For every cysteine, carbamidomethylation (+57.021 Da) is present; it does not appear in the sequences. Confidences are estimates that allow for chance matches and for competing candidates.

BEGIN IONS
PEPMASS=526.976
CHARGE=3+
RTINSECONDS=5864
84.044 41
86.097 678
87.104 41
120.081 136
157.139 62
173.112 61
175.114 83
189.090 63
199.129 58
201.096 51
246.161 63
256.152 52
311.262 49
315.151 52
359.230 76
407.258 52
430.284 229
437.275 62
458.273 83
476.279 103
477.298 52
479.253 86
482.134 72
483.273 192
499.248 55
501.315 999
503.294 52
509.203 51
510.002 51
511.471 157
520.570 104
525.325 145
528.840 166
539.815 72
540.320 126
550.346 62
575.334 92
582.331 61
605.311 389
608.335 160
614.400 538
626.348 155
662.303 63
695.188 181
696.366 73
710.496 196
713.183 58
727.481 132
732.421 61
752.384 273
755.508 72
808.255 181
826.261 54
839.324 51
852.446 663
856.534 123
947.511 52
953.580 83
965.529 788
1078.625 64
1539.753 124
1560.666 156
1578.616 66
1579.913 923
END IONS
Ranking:
1. APITAATPELLAALAR (prob. 0.90)
Modifications: none
Formula: C71H123N19O21
Theoretical neutral mass: 1577.9141 Da
Intensity explained: 47%
Bond coverage: 7 of 15
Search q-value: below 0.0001
Order taken from the database: A1-T7, A13-L14, A15-R16
Fragment annotation: [(246.16, "y2"), (430.28, "y4"), (501.32, "y5"), (614.40, "y6"), (727.48, "y7"), (856.53, "y8"), (953.58, "y9"), (477.30, "y9++"), (626.35, "b7"), (852.45, "b9"), (965.53, "b10"), (1078.63, "b11"), (608.34, "b7-H2O"), (947.51, "b10-H2O"), (84.04, "imm E-H2O"), (86.10, "imm L/I")]

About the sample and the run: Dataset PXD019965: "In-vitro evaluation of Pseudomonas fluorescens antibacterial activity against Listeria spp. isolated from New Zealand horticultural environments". Sample source (organism): Pseudomonas fluorescens. Sample details: material: cells; medium: BHI broth; time: 24 h growth; extract: whole-cell lysate, tryptic digest. Digest: trypsin. Run on TripleTOF 6600.